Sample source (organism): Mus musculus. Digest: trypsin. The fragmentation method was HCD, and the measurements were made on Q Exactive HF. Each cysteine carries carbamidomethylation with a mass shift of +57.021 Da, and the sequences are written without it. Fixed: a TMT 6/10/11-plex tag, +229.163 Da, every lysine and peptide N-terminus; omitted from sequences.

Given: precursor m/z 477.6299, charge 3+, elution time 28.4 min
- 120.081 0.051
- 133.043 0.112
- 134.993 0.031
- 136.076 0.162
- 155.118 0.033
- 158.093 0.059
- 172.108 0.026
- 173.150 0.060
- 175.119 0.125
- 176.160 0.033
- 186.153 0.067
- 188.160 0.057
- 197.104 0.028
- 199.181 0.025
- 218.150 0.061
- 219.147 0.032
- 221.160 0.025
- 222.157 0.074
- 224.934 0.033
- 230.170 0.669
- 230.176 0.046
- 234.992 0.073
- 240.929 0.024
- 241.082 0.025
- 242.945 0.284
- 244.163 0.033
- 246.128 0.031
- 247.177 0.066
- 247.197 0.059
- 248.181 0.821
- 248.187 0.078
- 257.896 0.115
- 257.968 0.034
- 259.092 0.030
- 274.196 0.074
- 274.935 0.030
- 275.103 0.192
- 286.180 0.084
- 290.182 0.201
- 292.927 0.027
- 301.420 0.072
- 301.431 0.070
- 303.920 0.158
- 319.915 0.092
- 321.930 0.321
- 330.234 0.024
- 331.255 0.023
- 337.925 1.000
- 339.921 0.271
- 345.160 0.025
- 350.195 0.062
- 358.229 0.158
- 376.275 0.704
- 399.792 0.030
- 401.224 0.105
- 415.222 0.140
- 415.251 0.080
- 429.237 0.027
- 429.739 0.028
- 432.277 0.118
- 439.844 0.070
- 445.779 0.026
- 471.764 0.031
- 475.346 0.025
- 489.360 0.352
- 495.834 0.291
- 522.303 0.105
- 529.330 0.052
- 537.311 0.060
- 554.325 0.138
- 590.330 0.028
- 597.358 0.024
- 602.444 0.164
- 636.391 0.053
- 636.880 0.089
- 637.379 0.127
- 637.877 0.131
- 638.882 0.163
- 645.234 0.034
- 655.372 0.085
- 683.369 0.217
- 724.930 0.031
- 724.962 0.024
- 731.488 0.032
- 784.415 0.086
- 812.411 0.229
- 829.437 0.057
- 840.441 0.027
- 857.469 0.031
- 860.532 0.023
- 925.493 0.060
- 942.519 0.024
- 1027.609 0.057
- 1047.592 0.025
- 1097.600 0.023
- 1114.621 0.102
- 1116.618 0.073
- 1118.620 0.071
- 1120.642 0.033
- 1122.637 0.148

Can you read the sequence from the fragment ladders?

Charge 3+ and m/z 477.6299 put the neutral mass of the precursor at 1429.868 Da.

From a start of water plus a proton (19.018), the y ions read from the C-terminal end:
y1 376.275: +357.257 = K(+229.16)
y2 489.360: +113.085 = L/I
y3 602.444: +113.084 = L/I
y4 731.488: +129.044 = E
y5 860.532: +129.044 = E
From the last y ion up to MH+: 570.34 = a stretch that the mass alone does not identify

The b ions, taken from the N-terminus, build up from a proton (1.007):
b1 358.229: +357.222 = Q with the terminal +229.16
b2 415.251: +57.022 = G
b ion 829.437: +414.186 = a stretch that the mass alone does not identify
b ion 942.519: +113.082 = L/I
End of the b ladder to MH+ - H2O: 470.35 = a gap (could be K(+229.16) + L/I, in either order)

From b 415.251, y 860.532 and the neutral mass: 156.10 = R

QGREELIK matches; calculated mass 1429.866 Da. Telling L from I takes more than these masses.

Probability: 99%
Annotation: 376.275 = y1, 230.170 = intact tag, 489.360 = y2, 812.411 = b5-NH3, 683.369 = b4-NH3, 602.444 = y3, 358.229 = b1, 415.222 = b5++, 554.325 = b3-NH3, 286.180 = b3++, 415.251 = b2, 925.493 = b6-NH3, 829.437 = b5, 731.488 = y4, 471.764 = b6++, 330.234 = a1, 942.519 = b6, 860.532 = y5